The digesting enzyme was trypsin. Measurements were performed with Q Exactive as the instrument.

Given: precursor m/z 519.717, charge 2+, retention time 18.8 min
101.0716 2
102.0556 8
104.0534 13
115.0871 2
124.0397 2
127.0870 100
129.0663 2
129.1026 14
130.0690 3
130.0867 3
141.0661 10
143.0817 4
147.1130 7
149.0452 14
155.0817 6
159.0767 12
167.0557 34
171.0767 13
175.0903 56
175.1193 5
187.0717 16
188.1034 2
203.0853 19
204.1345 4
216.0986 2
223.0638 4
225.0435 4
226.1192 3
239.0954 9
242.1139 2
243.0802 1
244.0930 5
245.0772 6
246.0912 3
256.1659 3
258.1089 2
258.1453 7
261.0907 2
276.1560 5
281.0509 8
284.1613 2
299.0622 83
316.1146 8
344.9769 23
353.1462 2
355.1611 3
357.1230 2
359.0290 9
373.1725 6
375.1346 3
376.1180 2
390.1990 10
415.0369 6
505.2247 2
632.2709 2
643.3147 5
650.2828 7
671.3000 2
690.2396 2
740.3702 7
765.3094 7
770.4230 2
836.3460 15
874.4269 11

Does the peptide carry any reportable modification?
No.

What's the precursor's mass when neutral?
M = (m/z − 1.00728) × 2 = 1037.419 Da.

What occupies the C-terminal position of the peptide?
Lysine, K.

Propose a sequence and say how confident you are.
1) AMADEMNEK (0.99)

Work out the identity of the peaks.
a2 175.0903 | b2 203.0853 | y7 836.3460 | y1-H2O 129.1026 | imm. M 104.0534 | y3 390.1990 | ADE internal 316.1146 | imm. E 102.0556 | y6 765.3094 | y2-H2O 258.1453 | y5 650.2828 | y1 147.1130 | y3-NH3 373.1725 | y2 276.1560 | y1-NH3 130.0867 | EMN internal 375.1346 | EMN-H2O internal 357.1230 | DEM internal 376.1180 | y5-H2O 632.2709